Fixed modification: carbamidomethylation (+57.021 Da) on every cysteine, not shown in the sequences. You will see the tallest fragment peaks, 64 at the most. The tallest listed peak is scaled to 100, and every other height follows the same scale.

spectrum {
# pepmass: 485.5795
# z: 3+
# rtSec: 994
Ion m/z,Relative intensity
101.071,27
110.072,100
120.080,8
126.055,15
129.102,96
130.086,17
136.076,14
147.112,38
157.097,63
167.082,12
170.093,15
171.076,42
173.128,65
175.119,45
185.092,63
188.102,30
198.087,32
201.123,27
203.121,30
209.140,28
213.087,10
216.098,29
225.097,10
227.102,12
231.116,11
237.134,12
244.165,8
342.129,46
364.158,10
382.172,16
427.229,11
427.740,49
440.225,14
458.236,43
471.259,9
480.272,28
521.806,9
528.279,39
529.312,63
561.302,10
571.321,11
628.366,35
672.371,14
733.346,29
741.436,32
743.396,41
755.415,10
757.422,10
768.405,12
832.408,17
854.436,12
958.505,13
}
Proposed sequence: QSPSPSQATIHSSK
Conf.: 99%
Elemental formula: C60H99N19O23
Calculated mass: 1453.7161 Da
Mass error: +0.4 ppm
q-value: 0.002
Measured neutral mass: 1453.717 Da
Order taken from the database: Q1-S2, P3-S4, S6-Q7, H11-S13
Marked peaks: y1 = 147.112 | y4 = 458.236 | y5 = 571.321 | y6 = 672.371 | y7 = 743.396 | y9 = 958.505 | y10²⁺ = 528.279 | b2 = 216.098 | y1-H2O = 129.102 | y1-NH3 = 130.086 | y4-H2O = 440.225 | y8-NH3 = 854.436 | y8-H2O²⁺ = 427.229 | b2-H2O = 198.087 | b4-H2O = 382.172 | a1 = 101.071 | a2 = 188.102 | imm. H = 110.072

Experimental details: Sampled organism(s): Dreissena polymorpha. Cleavage enzyme: trypsin. Tandem mass spectra were obtained on Q Exactive.